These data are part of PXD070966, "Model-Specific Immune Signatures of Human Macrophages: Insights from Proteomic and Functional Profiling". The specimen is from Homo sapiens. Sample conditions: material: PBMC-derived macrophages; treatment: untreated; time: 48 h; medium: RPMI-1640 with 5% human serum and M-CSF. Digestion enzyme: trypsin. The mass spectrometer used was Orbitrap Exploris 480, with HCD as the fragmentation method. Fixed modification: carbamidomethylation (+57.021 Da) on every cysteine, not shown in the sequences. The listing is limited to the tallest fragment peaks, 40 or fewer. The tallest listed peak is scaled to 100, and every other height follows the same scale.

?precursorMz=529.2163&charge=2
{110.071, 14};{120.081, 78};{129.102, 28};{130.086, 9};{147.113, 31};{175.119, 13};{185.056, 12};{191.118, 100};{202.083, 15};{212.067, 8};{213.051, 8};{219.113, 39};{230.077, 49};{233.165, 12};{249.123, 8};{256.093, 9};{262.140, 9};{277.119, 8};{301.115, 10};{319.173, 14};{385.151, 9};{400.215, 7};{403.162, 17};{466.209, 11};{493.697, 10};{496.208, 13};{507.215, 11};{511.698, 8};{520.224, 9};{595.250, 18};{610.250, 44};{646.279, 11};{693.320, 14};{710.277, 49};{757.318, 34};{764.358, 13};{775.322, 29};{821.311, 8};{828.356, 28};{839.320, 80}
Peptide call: DNAFNM(+15.99)SDK
Conf.: confident
Mods: oxidation on M6
Formula: C42H64N12O18S
Theoretical neutral mass: 1056.4182 Da
Precursor error: -0.2 ppm
Bonds covered: 6 of 8
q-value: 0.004
Neutral mass: 1056.418 Da
Residues the ladder does not order: D1-N2, M6-S7
Fragment assignments: F immonium at 120.081 | b2 at 230.077 | y5 at 610.250 | y6 at 757.318 | y1 at 147.113 | y7 at 828.356 | y1-H2O at 129.102 | a2 at 202.083 | y6-CH4SO at 693.320 | y7-CH4SO at 764.358 | y4 at 496.208 | b3 at 301.115 | y2 at 262.140 | y1-NH3 at 130.086 | b2-NH3 at 213.051 | b2-H2O at 212.067